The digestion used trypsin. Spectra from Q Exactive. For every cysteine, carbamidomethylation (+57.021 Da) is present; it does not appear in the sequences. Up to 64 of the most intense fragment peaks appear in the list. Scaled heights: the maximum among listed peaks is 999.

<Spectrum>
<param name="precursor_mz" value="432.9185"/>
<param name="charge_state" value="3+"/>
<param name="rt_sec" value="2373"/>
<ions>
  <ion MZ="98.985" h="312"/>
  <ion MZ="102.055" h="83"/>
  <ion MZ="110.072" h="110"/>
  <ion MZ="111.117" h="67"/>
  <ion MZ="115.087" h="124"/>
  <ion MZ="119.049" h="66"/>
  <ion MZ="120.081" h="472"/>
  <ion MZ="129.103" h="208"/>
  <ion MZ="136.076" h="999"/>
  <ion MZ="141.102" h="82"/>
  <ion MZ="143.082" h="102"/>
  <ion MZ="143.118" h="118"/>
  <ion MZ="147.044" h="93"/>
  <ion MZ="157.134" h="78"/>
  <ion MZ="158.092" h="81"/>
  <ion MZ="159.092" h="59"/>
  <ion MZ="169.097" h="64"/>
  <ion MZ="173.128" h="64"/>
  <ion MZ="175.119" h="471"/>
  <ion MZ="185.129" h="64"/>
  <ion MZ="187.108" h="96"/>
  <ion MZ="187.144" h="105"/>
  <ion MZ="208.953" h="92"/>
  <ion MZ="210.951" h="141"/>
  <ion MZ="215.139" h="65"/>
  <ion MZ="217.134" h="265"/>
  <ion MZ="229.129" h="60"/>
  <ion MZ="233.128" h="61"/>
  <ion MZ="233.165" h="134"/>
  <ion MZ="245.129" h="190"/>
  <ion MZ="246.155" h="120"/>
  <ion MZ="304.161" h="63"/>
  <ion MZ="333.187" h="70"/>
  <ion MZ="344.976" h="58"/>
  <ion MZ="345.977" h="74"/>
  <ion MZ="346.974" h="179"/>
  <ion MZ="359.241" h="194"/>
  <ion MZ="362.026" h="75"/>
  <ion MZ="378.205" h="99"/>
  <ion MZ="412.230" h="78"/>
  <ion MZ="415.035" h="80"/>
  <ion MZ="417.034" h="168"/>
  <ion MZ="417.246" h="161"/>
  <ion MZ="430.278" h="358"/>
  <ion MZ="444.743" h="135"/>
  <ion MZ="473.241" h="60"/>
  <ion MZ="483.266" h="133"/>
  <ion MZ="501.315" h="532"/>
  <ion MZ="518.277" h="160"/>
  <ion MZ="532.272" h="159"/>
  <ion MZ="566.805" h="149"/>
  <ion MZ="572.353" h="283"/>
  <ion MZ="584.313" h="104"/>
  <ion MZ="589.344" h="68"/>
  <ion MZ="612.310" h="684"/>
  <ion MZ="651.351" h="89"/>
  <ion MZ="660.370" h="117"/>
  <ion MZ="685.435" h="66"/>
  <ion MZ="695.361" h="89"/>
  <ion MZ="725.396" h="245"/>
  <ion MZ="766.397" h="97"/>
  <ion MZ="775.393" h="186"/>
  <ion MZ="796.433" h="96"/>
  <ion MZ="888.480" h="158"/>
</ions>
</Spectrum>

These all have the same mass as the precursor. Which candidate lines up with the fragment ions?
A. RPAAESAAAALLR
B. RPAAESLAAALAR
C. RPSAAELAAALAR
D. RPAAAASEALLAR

Option C: RPSAAELAAALAR.

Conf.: 99%
Assigned peaks:
102.055 immonium E
158.092 y1-NH3
175.119 y1
229.129 y2-NH3
246.155 y2
359.241 y3
412.230 b4
430.278 y4
483.266 b5
501.315 y5
572.353 y6
584.313 a6
612.310 b6
685.435 y7
725.396 b7
796.433 b8
Another precursor seems to contribute: YPFLDKDLER (3+, m/z 432.56): y2 304.161, y3 417.246, y4 532.272, y5 660.370, y6 775.393, y7 888.480